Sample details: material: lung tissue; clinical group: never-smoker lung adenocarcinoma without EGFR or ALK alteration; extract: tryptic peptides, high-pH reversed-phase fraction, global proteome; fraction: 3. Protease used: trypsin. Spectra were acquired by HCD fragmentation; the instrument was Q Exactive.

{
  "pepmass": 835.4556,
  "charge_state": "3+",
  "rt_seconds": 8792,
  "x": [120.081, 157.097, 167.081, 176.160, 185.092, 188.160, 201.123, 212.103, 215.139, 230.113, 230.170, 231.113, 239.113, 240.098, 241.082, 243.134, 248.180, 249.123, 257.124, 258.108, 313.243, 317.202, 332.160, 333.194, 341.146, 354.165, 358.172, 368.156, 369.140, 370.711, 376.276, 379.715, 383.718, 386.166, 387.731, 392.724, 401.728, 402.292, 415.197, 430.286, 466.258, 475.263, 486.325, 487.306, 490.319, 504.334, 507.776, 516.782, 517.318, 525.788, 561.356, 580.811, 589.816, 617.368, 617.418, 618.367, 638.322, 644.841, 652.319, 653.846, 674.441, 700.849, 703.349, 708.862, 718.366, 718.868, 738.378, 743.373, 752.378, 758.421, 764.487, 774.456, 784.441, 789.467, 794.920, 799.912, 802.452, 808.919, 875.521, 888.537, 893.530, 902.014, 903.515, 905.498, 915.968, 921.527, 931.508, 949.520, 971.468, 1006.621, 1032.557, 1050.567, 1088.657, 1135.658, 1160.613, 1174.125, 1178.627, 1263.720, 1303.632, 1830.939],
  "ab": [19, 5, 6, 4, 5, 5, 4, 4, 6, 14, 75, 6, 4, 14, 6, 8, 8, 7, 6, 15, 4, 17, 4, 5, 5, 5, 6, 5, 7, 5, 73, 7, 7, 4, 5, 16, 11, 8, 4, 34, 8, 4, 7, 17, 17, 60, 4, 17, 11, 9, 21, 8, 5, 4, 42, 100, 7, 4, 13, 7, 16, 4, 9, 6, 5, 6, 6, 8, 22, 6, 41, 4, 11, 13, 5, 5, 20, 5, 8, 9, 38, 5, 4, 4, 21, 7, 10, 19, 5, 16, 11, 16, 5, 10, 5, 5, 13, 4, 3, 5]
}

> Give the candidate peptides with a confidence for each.
[+229.1629]-TGEADREVSEISIVDIANK[+229.1629] - 99%

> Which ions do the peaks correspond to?
230.17 (intact tag), 376.28 (y1), 752.38 (b12(2+)), 915.97 (b15(2+)), 561.36 (y3), 490.32 (y2), 674.44 (y4), 258.11 (GEA internal), 240.10 (GEA-H2O internal), 652.32 (b10(2+)), 789.47 (y5), 703.35 (b5), 888.54 (y6), 743.37 (b12-H2O(2+)), 708.86 (b11(2+)), 971.47 (b7-NH3), 808.92 (b13(2+)), 799.91 (b13-H2O(2+)), 1830.94 (b15), 1088.66 (y8), 1303.63 (b10)

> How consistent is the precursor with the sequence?
Calculated m/z: 835.4585; error: -3.4 ppm.